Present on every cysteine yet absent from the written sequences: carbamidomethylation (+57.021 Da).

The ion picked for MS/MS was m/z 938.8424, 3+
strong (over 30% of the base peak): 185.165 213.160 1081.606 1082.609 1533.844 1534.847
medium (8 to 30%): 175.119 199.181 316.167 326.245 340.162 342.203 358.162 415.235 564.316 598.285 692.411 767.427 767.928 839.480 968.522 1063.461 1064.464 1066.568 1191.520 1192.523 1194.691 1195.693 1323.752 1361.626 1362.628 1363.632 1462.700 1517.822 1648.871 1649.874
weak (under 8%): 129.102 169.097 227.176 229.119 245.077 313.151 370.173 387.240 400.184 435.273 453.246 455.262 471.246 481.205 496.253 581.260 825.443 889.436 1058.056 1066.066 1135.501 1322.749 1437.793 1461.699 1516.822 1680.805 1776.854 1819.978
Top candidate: LVILDEPTNGLDPNQIIEFKEFLR as its M+1 isotope (prob. 60%); alternatively LVILDEPTNGLDPN[+0.9840]QIIEFKEFLR (prob. 20%); alternatively LVILDEPTN[+0.9840]GLDPNQIIEFKEFLR (prob. 5%)
Neutral mass: 2813.505 Da (M+1 peak)
Fragment assignments (top candidate):
175.12 y1
435.27 y3
564.32 y4
692.41 y5
839.48 y6
968.52 y7
1081.61 y8
1194.69 y9
1322.75 y10
1533.84 y12
767.43 y12 2+
1648.87 y13
1066.07 y18 2+
213.16 b2
326.25 b3
1516.82 y12-NH3
185.17 a2
313.15 int. PTN
340.16 int. PNQ
342.20 int. ILD
358.16 int. LDE
370.17 int. PTNG
400.18 int. NGLD
453.25 int. PNQI
471.25 int. ILDE
598.29 int. PTNGLD
767.93 y12 2+ isotope
1066.57 y18 2+ isotope
1082.61 y8 isotope
1195.69 y9 isotope
1323.75 y10 isotope
1517.82 y12-NH3 isotope
1534.85 y12 isotope
1649.87 y13 isotope

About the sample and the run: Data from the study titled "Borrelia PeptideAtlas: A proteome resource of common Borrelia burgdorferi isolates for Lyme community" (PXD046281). Sample origin: Borreliella burgdorferi. Recorded for this sample: run type: fraction series; strain: B31-5A4; extract: total proteome, high pH reversed-phase fractionation; fraction: fraction 7.